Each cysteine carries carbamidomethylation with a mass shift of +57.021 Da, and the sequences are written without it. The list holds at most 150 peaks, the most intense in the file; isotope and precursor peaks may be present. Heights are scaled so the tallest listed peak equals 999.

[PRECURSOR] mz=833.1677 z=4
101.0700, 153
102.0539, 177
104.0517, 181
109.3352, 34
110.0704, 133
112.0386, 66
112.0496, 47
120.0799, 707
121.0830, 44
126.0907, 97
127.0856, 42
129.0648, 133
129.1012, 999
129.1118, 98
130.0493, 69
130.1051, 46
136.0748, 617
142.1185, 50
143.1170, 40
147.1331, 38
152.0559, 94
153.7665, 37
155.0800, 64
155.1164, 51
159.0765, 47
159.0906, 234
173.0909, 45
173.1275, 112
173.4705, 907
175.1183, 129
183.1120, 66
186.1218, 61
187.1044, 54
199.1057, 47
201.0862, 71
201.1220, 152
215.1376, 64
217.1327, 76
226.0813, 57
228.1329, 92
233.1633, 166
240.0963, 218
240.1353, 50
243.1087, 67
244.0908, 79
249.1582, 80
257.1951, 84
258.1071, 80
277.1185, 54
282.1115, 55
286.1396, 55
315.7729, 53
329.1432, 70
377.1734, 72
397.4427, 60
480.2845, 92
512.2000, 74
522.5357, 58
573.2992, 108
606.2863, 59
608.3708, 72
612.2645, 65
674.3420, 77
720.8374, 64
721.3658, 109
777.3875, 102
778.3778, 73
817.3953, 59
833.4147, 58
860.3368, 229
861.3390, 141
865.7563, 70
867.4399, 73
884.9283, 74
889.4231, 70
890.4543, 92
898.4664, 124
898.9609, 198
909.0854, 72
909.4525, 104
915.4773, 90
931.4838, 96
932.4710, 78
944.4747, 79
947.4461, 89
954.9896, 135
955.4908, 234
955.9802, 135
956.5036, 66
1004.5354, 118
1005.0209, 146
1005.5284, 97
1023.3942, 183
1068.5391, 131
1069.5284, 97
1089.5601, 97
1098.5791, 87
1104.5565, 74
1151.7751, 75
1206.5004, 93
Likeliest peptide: RMPCAEDYLSVVLNQLCVLHEKTPVSDR
Estimated probability: 90%
Mods: only the fixed ones
Formula: C142H233N41O45S3
Monoisotopic mass: 3328.6366 Da
Mass error: +1.5 ppm
Peak identities: y1 (175.1183); y3 (377.1734); y5 (573.2992); y6 (674.3420); y8 (931.4838); y9 (1068.5391); y15^2+ (898.4664); y16^2+ (954.9896); y17^2+ (1004.5354); b7 (860.3368); b8 (1023.3942); b8^2+ (512.2000); b10^2+ (612.2645); b10-NH3 (1206.5004); a1 (129.1118); immonium Q (101.0700); immonium E (102.0539); immonium M (104.0517); immonium H (110.0704); immonium Y (136.0748); b7 isotope (861.3390); y15^2+ isotope (898.9609); y16^2+ isotope (955.4908)

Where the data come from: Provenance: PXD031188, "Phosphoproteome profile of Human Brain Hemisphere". The specimen is from Homo sapiens. Sample conditions: material: brain, cerebellar vermis; hemisphere: left; extract: TiO2 phosphopeptide enrichment. Proteins were digested with trypsin. Measured on Orbitrap Fusion (HCD).